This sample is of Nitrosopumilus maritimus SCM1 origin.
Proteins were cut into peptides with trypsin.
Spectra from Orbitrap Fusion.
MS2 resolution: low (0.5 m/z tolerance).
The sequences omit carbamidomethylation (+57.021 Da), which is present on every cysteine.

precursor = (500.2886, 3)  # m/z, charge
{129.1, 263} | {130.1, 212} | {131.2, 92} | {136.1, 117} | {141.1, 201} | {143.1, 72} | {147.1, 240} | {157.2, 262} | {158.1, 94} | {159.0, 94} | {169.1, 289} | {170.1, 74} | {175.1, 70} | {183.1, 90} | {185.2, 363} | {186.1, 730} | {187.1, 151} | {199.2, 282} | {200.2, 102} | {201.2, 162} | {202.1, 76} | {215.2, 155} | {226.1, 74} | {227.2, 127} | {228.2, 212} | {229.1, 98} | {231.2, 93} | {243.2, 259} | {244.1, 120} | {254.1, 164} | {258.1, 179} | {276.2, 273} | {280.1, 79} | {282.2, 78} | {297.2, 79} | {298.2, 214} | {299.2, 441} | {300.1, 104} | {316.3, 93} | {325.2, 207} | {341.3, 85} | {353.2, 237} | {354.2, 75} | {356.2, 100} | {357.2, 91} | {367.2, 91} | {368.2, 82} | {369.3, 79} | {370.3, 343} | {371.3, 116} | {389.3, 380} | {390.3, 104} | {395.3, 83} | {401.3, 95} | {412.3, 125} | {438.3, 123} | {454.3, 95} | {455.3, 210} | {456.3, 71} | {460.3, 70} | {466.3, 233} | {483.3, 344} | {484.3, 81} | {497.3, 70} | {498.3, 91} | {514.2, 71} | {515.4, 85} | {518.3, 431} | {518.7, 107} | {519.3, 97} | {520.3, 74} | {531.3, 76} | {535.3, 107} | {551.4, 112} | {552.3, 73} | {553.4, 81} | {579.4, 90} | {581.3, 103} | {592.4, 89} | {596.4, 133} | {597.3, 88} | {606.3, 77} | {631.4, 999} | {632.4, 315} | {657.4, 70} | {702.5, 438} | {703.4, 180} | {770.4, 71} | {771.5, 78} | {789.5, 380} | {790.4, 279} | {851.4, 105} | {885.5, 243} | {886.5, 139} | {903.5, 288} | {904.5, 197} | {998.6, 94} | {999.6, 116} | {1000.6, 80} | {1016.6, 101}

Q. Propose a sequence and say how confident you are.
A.
1) ANIALLNSALEIEK: 0.99

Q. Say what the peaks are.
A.
y1	147.1
y2	276.2
y3	389.3
y4	518.3
y5	631.4
y6	702.5
y7	789.5
y7²⁺	395.3
y8	903.5
y9	1016.6
y12²⁺	657.4
b2	186.1
b3	299.2
b4	370.3
b5	483.3
b6	596.4
y1-H2O	129.1
y7-H2O	771.5
b2-NH3	169.1
b3-NH3	282.2
b4-NH3	353.2
b5-NH3	466.3
b4-NH3 13C	354.2
y3 13C	390.3
b5 13C	484.3
y5 13C	632.4
y6 13C	703.4
y8 13C	904.5

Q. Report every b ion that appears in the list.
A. b2, b3, b4, b5 and b6.